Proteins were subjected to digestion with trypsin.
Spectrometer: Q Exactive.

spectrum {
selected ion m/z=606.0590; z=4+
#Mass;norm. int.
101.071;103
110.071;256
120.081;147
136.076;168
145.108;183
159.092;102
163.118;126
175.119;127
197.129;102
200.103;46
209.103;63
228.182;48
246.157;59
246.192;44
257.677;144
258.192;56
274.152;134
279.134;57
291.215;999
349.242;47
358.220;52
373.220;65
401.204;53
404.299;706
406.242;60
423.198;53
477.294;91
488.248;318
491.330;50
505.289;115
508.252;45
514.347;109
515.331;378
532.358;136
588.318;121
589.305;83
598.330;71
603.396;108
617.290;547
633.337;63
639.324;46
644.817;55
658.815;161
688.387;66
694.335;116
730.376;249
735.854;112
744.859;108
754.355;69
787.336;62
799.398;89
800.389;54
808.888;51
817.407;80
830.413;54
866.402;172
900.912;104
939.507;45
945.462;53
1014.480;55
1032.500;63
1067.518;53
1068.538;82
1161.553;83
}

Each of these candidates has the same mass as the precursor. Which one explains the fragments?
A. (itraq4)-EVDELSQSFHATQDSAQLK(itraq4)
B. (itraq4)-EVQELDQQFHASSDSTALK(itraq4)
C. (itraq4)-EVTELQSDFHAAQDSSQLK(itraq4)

Choose A, (itraq4)-EVDELSQSFHATQDSAQLK(itraq4).

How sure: 0.99
What each peak is: 101.071 = Q immonium; 110.071 = H immonium; 120.081 = F immonium; 145.108 = whole tag; 200.103 = internal AQ; 209.103 = internal HA; 246.157 = a1+; 274.152 = b1+; 291.215 = y1+; 373.220 = b2+; 404.299 = y2+; 488.248 = b3+; 514.347 = y3-H2O+; 515.331 = y3-NH3+; 532.358 = y3+; 603.396 = y4+; 617.290 = b4+; 658.815 = b10++; 694.335 = b11++; 730.376 = b5+; 735.854 = b12-H2O++; 744.859 = b12++; 799.398 = b6-H2O+; 808.888 = b13++; 817.407 = b6+; 866.402 = b14++; 900.912 = b15-H2O++; 945.462 = b7+; 1014.480 = b8-H2O+; 1032.500 = b8+; 1161.553 = b9-H2O+